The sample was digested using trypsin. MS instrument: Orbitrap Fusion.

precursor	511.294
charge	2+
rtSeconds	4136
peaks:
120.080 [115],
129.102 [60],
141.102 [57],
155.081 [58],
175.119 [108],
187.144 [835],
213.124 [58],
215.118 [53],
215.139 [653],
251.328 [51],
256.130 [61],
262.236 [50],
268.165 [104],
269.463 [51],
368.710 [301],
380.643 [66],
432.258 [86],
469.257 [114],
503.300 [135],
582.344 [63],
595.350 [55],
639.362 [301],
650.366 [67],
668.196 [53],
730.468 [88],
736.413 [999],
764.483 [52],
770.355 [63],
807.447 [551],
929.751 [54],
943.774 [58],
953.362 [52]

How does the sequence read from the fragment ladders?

The neutral mass is 1020.573 Da for the 2+ precursor at m/z 511.294.

y series read C-terminus first; origin at water plus a proton (19.018):
y1 175.119: +156.101 = R
y3 469.257: +294.138 = a gap consistent with F + F
y4 582.344: +113.087 = L/I
y5 639.362: +57.018 = G
y6 736.413: +97.051 = P
y7 807.447: +71.034 = A
Last y ion to MH+: 214.13 = maybe L/I + T; order not shown

Result: [214.13]APGL[294.138]R, incomplete where a mass is shown. Each L may be isoleucine.

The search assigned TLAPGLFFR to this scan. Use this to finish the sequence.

214.13: TL, 214.132 by calculation
294.138: FF, 294.137 by calculation
Peptide mass: 1020.576 Da (calculated).

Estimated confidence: 99%
Fragment assignments: 175.119 [y1] | 469.257 [y3] | 582.344 [y4] | 639.362 [y5] | 736.413 [y6] | 368.710 [y6++] | 807.447 [y7] | 215.139 [b2] | 268.165 [b3-H2O] | 187.144 [a2] | 155.081 [internal PG] | 120.080 [immonium F]